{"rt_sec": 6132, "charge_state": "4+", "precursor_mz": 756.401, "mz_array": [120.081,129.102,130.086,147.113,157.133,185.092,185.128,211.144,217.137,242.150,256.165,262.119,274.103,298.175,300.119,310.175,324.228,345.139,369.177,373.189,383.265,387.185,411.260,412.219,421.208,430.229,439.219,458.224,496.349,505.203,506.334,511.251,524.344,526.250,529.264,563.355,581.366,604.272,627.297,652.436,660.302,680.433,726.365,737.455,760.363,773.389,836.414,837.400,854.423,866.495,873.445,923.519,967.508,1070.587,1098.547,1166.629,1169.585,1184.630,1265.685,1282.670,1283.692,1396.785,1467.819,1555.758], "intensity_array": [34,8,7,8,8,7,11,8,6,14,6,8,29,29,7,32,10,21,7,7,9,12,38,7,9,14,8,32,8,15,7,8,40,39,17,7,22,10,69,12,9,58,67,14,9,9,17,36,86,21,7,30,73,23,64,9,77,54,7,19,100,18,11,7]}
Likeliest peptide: SPLLLGVGEGFNVIASDALAMLQVTSEYK
Confidence: 0.98
Close rivals: none close
Monoisotopic mass: 3021.5733 Da; Share of listed intensity explained: 89%; Cleavages seen: 25 of 28; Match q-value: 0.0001; Precursor neutral mass: 3021.575 Da; Order not shown by the fragments: S1-P2, S16-A18
Peaks accounted for:
- imm F, 120.081
- y1-H2O+, 129.102
- y1-NH3+, 130.086
- y1+, 147.113
- internal IA-CO, 157.133
- b2+, 185.092
- internal IA, 185.128
- internal PL, 211.144
- internal LQ, 242.150
- internal ALA, 256.165
- internal FN, 262.119
- internal ASD, 274.103
- b3+, 298.175
- y2+, 310.175
- internal PLL, 324.228
- internal ASDA, 345.139
- internal MLQ, 373.189
- a4+, 383.265
- internal IASD, 387.185
- b4+, 411.260
- y3-H2O+, 421.208
- y3+, 439.219
- a5+, 496.349
- b5-H2O+, 506.334
- b5+, 524.344
- y4+, 526.250
- b6-H2O+, 563.355
- b6+, 581.366
- y5+, 627.297
- a7+, 652.436
- b7+, 680.433
- y6+, 726.365
- b8+, 737.455
- y7-H2O+, 836.414
- y7-NH3+, 837.400
- y7+, 854.423
- b9+, 866.495
- b10+, 923.519
- y8+, 967.508
- b11+, 1070.587
- y9+, 1098.547
- b12-H2O+, 1166.629
- y10+, 1169.585
- b12+, 1184.630
- b13-H2O+, 1265.685
- y11+, 1282.670
- b13+, 1283.692
- b14+, 1396.785
- b15+, 1467.819
- y14+, 1555.758

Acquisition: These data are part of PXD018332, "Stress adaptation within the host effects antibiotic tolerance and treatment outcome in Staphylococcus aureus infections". Taxon: Staphylococcus aureus. The study asks how host-mediated stress (acidic pH, neutrophils, murine abscesses) and antibiotic treatment promote antibiotic-tolerant persisters in Staphylococcus aureus. Proteomics of insoluble protein fractions was used to link protein aggregation with dormancy and regrowth. Recorded for this sample: extract: insoluble protein fraction, trypsin digest. The digest was prepared with trypsin. Mass spectrometer: Q Exactive.